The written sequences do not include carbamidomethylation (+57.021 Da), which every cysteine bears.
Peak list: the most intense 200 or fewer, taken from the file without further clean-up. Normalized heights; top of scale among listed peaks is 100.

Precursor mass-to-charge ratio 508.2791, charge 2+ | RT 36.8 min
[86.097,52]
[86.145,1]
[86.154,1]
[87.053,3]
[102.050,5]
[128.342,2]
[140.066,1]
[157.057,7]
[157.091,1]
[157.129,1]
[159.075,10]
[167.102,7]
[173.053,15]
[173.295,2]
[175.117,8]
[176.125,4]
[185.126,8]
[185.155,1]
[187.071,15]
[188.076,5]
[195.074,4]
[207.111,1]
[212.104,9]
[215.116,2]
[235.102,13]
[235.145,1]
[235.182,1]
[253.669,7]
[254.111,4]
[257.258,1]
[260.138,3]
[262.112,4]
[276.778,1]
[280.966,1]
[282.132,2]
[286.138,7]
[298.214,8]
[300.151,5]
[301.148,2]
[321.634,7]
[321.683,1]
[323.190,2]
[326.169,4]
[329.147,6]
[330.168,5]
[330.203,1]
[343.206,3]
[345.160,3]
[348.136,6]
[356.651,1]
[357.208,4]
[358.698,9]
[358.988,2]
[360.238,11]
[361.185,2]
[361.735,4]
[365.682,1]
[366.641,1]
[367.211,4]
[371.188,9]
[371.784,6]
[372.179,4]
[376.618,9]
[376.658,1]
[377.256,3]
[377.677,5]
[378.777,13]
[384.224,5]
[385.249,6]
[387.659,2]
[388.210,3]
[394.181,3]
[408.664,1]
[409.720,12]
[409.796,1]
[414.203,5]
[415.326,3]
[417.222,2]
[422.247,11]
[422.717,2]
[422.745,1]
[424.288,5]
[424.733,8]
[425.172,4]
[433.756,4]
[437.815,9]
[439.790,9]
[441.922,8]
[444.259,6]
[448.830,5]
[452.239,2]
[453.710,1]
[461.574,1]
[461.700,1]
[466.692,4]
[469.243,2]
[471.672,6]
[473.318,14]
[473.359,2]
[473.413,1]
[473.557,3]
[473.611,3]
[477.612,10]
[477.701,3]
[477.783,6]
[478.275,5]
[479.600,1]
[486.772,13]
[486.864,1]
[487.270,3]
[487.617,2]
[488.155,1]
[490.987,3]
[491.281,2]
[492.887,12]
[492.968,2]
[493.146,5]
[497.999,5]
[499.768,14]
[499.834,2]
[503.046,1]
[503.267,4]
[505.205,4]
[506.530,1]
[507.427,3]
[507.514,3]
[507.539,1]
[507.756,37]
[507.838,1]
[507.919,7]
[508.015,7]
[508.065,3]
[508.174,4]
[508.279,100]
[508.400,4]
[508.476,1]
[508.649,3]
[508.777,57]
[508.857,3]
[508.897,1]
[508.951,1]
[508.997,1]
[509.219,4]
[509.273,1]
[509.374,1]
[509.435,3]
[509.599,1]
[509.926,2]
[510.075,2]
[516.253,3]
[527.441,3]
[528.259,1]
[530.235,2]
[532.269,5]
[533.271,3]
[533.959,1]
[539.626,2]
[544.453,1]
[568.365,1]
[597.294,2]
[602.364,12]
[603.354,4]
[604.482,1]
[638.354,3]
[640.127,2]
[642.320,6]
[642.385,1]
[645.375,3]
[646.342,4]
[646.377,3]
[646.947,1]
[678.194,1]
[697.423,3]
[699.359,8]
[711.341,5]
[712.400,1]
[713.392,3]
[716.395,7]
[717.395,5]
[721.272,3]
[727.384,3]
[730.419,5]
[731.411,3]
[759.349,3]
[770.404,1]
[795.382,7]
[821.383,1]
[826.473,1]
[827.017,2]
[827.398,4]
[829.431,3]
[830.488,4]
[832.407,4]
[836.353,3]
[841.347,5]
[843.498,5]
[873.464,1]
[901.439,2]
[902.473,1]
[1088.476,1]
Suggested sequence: (+43.01)-ELQEIGKR
Confidence: high, 90%
PTMs: carbamylation on the N-terminus
Chemical formula: C42H74N14O15
Bonds covered: 6 of 7
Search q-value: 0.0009
Observed mass: 1014.544 Da
Labelled peaks: immonium L/I at 86.097 | b_1 at 173.053 | y_1 at 175.117 | b_2 at 286.138 | y_3-NH3 at 343.206 | y_6-NH3 2+ at 357.208 | y_3 at 360.238 | b_3 at 414.203 | y_7 2+ at 422.247 | y_7 2+ isotope at 422.745 | y_4 at 473.318 | precursor-NH3 2+ at 499.768 | precursor 2+ at 508.279 | y_5 at 602.364 | y_6-H2O at 712.400 | y_6-NH3 at 713.392 | y_6 at 730.419 | y_7-NH3 at 826.473 | y_7 at 843.498

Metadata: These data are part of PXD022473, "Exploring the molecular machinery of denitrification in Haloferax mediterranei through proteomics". Source species: Haloferax mediterranei ATCC 33500. Proteins were digested with trypsin. The spectra were recorded with CID fragmentation.